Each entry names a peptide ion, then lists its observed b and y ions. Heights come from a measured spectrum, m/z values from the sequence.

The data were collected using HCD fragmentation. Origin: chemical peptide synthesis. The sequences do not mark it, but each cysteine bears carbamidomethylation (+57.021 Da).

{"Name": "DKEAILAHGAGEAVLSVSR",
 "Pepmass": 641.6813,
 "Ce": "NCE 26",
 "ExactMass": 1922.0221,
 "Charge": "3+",
 "mass": [244.129, 262.151, 361.219, 373.172, 439.740, 444.209, 448.251, 468.251, 503.769, 532.280, 557.293, 561.336, 591.815, 596.801, 627.333, 632.320, 660.404, 670.377, 681.854, 683.875, 731.441, 738.396, 740.418, 741.414, 775.936, 781.912, 831.446, 840.457, 860.484, 874.963, 878.473, 917.505, 988.542, 1045.564, 1182.623, 1263.633],
 "i": [20, 2, 6, 14, 14, 6, 22, 10, 14, 6, 10, 35, 22, 18, 16, 35, 18, 6, 29, 24, 16, 10, 24, 12, 59, 4, 10, 100, 6, 2, 2, 14, 6, 20, 4, 2],
 "ion": ["b2", "y2", "y3", "b3", "b8^2+", "b4", "y4", "b9^2+", "b10^2+", "b11^2+", "b5", "y5", "y12^2+", "b12^2+", "y13^2+", "b13^2+", "y6", "b6", "b14^2+", "y14^2+", "y7", "b15^2+", "y15^2+", "b7", "y16^2+", "b16^2+", "b17^2+", "y17^2+", "y8", "b18^2+", "b8", "y9", "y10", "y11", "y12", "b13"]}

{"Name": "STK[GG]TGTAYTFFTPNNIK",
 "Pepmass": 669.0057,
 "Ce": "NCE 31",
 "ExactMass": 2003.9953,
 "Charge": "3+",
 "mass": [147.113, 189.087, 260.197, 293.171, 343.695, 374.240, 381.193, 431.225, 488.283, 513.249, 585.336, 589.294, 686.383, 690.342, 737.372, 761.379, 833.452, 924.442, 980.520, 1025.490, 1081.568, 1172.558],
 "i": [11, 8, 3, 12, 4, 8, 3, 10, 5, 5, 100, 2, 60, 7, 3, 23, 66, 9, 29, 12, 13, 6],
 "ion": ["y1", "b2", "y2", "y5^2+", "y6^2+", "y3", "b7^2+", "b3", "y4", "b9^2+", "y5", "b5", "y6", "b6", "y13^2+", "b7", "y7", "b8", "y8", "b9", "y9", "b10"]}

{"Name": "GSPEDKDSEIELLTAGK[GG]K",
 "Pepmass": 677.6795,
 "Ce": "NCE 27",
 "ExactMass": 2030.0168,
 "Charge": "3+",
 "mass": [145.061, 147.113, 309.682, 366.224, 389.251, 422.766, 446.272, 473.193, 517.309, 529.735, 594.257, 618.357, 650.799, 707.341, 731.441, 757.865, 830.941, 844.525, 943.989, 945.380, 973.568, 1058.464, 1187.506, 1300.590],
 "i": [4, 5, 3, 4, 6, 4, 32, 3, 37, 5, 27, 100, 20, 4, 48, 5, 4, 20, 14, 25, 12, 12, 36, 15],
 "ion": ["b2", "y1", "y5^2+", "y6^2+", "y2", "y7^2+", "y3", "b9^2+", "y4", "b10^2+", "b11^2+", "y5", "b12^2+", "b13^2+", "y6", "b14^2+", "y14^2+", "y7", "y16^2+", "b9", "y8", "b10", "b11", "b12"]}